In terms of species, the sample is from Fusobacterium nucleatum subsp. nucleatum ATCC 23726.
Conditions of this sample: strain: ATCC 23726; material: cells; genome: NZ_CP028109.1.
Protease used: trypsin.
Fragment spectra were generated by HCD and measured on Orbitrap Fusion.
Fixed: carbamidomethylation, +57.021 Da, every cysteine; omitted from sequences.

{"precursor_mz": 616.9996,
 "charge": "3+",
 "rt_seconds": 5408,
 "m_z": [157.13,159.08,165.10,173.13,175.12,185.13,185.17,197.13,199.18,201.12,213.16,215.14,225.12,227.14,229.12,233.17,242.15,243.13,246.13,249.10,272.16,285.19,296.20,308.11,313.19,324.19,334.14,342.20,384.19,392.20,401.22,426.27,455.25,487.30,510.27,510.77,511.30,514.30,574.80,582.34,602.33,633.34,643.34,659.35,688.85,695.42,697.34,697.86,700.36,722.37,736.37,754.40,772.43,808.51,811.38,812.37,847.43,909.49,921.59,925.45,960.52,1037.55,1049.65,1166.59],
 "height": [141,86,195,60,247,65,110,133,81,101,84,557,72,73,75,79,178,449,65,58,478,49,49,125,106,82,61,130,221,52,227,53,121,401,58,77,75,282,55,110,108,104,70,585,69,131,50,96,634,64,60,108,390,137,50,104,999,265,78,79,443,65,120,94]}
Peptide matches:
* ELVLEVEQHLGN[Deamidated]NVVR | 98%
Elemental formula: C80H133N23O27
Explained intensity: 39%
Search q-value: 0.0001
From protein: ATP synthase subunit beta (atpD, Q8RGE2)
Species: Fusobacterium nucleatum
Peak labels:
175.12 → y1
215.14 → a2
225.12 → b2-H2O
243.13 → b2
313.19 → internal NVV
324.19 → b3-H2O
342.20 → b3
455.25 → y8++
487.30 → y4
510.77 → y9-NH3++
574.80 → y10-H2O++
602.33 → y5
633.34 → y11++
659.35 → y6
688.85 → y12-H2O++
697.86 → y12++
754.40 → y13++
772.43 → y7
909.49 → y8
1037.55 → y9
1166.59 → y10